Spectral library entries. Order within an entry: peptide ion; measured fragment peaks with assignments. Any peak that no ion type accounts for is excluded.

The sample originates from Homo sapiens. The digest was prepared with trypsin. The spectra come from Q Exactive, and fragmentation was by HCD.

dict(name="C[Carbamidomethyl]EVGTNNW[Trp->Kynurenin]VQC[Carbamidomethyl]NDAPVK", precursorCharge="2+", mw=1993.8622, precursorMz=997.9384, peaks={129.102: (13, "y1-H2O"), 133.043: (19, "a1"), 147.113: (23, "y1"), 197.128: (7, "int. PV"), 262.086: (34, "a2"), 290.080: (100, "b2"), 343.234: (68, "y3"), 361.154: (15, "a3"), 389.148: (48, "b3"), 414.270: (40, "y4"), 446.170: (7, "b4"), 529.206: (9, "b5-H2O"), 529.296: (8, "y5"), 643.340: (17, "y6"), 803.370: (46, "y7"), 913.417: (13, "y8-H2O"), 914.404: (31, "y8-NH3"), 931.427: (70, "y8"), 948.352: (6, "b8-NH3"), 1030.497: (54, "y9"), 1203.539: (13, "y10-NH3"), 1220.571: (30, "y10"), 1334.615: (36, "y11"), 1431.620: (10, "y12-NH3"), 1448.654: (30, "y12"), 1549.702: (12, "y13"), 1588.711: (7, "y14-H2O"), 1589.696: (10, "y14-NH3"), 1606.728: (48, "y14"), 1705.792: (12, "y15")})
Reliability: probable

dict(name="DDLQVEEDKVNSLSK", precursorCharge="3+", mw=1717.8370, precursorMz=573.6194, peaks={101.071: (20, "imm. Q"), 129.102: (100, "y1-H2O"), 130.086: (37, "y1-NH3"), 147.112: (68, "y1"), 203.066: (36, "a2"), 231.061: (40, "b2"), 234.144: (40, "y2"), 548.302: (18, "y5"), 565.786: (32, "y10-H2O 2+"), 624.327: (50, "y11 2+"), 679.348: (30, "y12-H2O 2+"), 679.844: (71, "y12-NH3 2+"), 744.893: (17, "y13 2+"), 1019.531: (19, "y9"), 1148.572: (19, "y10")})
Reliability: secure